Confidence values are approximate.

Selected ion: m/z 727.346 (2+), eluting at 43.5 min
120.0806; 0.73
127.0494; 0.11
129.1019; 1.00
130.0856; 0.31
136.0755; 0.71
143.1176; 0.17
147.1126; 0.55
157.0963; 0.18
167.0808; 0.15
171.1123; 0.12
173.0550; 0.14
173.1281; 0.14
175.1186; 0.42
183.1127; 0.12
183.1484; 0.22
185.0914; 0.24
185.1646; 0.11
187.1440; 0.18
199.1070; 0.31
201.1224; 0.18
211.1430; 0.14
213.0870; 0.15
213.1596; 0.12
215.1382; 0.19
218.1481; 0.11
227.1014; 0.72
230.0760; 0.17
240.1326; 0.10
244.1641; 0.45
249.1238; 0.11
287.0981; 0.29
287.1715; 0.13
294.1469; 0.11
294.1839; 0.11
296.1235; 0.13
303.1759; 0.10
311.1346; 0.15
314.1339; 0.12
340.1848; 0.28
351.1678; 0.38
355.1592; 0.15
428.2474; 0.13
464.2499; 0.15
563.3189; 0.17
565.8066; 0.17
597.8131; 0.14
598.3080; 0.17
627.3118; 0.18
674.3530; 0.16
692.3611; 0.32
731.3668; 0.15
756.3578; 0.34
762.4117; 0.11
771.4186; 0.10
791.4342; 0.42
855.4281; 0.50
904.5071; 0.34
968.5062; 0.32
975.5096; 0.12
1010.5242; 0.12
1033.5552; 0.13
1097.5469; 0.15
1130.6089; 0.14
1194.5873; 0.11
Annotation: 129.1019 -> y1-H2O; 130.0856 -> y1-NH3; 136.0755 -> imm. Y; 147.1126 -> y1; 173.0550 -> b2; 287.1715 -> y3-CH4SO; 294.1469 -> y2; 296.1235 -> int SPE-H2O; 314.1339 -> int SPE; 340.1848 -> int PEL; 351.1678 -> y3; 464.2499 -> y4; 563.3189 -> y5-CH4SO; 565.8066 -> y10-CH4SO++; 597.8131 -> y10++; 627.3118 -> y5; 692.3611 -> y6-CH4SO; 756.3578 -> y6; 855.4281 -> y7; 904.5071 -> y8-CH4SO; 968.5062 -> y8; 1033.5552 -> y9-CH4SO; 1097.5469 -> y9; 1130.6089 -> y10-CH4SO; 1194.5873 -> y10
Candidates:
* GDSPELVEYIGM(ox)K [0.99]
Mods: oxidation on M12
Chemical formula: C63H100N14O23S
Matched intensity: 47%
Cleavages seen: 11 of 12
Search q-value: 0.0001
Neutral mass: 1452.677 Da

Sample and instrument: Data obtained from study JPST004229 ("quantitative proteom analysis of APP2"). The origin of the sample is Arabidopsis thaliana. The proteins had been digested by trypsin. Spectra from Orbitrap Exploris 480, fragmentation method HCD.